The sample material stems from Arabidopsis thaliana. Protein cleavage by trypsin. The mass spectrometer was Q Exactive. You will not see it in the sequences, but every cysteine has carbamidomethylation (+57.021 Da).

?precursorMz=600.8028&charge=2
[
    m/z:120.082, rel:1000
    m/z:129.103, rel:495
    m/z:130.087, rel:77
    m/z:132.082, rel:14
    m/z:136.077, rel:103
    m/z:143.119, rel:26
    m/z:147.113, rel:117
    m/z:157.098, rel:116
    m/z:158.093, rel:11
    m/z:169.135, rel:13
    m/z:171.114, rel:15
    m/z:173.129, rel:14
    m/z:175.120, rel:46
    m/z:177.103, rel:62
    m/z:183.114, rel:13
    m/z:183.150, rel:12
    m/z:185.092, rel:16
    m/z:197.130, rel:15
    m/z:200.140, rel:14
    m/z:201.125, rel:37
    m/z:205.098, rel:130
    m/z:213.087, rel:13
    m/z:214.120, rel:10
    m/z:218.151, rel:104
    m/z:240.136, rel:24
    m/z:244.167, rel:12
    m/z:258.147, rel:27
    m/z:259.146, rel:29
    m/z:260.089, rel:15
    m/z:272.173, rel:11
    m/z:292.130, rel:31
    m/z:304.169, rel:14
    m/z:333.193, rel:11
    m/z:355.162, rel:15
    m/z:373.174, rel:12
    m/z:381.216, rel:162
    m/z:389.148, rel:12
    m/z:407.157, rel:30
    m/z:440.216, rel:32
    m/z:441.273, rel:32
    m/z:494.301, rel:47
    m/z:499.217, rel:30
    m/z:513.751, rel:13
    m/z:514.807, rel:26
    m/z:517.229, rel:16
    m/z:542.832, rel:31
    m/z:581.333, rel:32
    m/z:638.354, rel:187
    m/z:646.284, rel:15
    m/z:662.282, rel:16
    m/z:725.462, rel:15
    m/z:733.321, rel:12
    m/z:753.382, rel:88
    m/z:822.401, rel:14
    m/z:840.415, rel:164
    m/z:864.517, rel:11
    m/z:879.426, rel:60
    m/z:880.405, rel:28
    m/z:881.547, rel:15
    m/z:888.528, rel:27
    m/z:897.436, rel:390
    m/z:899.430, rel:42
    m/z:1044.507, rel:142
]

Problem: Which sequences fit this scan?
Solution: GVFGSDGSLYAK
ID confidence: confident, 99%
Also possible: none in contention

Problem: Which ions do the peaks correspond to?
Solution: 147.113 -> y(1) | 218.151 -> y(2) | 381.216 -> y(3) | 494.301 -> y(4) | 581.333 -> y(5) | 638.354 -> y(6) | 753.382 -> y(7) | 840.415 -> y(8) | 897.436 -> y(9) | 1044.507 -> y(10) | 157.098 -> b(2) | 304.169 -> b(3) | 130.087 -> y(1)-NH3 | 200.140 -> y(2)-H2O | 201.125 -> y(2)-NH3 | 822.401 -> y(8)-H2O | 879.426 -> y(9)-H2O | 880.405 -> y(9)-NH3 | 440.216 -> y(9)-H2O²⁺ | 513.751 -> y(10)-H2O²⁺ | 129.103 -> a(2) | 177.103 -> int(FG-CO) | 205.098 -> int(FG) | 240.136 -> int(GSL-H2O) | 258.147 -> int(GSL) | 260.089 -> int(GSD) | 292.130 -> int(FGS) | 373.174 -> int(DGSL) | 407.157 -> int(FGSD) | 120.082 -> immonium F | 136.077 -> immonium Y

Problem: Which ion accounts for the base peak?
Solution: Ion immonium F is the peak at m/z 120.082: the immonium ion of phenylalanine.

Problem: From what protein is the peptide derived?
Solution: Alanine--glyoxylate aminotransferase 2 homolog 1, mitochondrial (AGT2, Q940M2), residues 226 to 237 (not unique: other genes encoding it, 2).

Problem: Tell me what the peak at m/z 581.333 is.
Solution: You are looking at y(5) at m/z 581.333, which corresponds to the last 5 residues (SLYAK), charge 1+.